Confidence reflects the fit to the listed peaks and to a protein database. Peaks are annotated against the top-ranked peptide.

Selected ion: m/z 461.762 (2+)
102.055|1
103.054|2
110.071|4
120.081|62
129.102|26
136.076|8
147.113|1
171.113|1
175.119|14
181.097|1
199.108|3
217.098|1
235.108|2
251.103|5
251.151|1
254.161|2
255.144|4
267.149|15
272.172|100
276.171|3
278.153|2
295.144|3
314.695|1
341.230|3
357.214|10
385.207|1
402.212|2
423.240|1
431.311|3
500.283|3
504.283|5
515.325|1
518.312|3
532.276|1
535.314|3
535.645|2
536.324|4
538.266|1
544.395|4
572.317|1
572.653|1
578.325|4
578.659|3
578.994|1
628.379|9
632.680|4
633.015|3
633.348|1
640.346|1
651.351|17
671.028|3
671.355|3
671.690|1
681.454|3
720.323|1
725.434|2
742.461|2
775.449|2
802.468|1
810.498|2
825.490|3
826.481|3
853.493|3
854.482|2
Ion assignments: imm F = 120.081 | y1 = 175.119 | y2-H2O = 254.161 | y2-NH3 = 255.144 | a2 = 267.149 | y2 = 272.172 | int. FK = 276.171 | b2 = 295.144 | y5^2+ = 314.695 | int. KLD = 357.214 | b3 = 423.240 | y4 = 500.283 | int. FKLD = 504.283 | b4-H2O = 518.312 | b4 = 536.324 | y5 = 628.379 | b5 = 651.351 | y6 = 775.449
Matches: {"FFKLDPR": "99%"}
Formula: C45H67N11O10
Intensity explained: 67%
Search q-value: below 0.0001
Source protein: Peptidyl-tRNA hydrolase (pth, B2UPQ2)
Protein positions: 79-85
Species: Akkermansia muciniphila
Order taken from the database: none

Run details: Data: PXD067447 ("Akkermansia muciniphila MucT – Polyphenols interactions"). Source species: Akkermansia muciniphila ATCC BAA-835. Experimental condition: strain: MucT (ATCC BAA-835); material: cells; medium: basal medium; treatment: vehicle control; time: 21 h. For digestion, trypsin was used. Acquisition details: instrument Orbitrap Exploris 480, fragmentation HCD.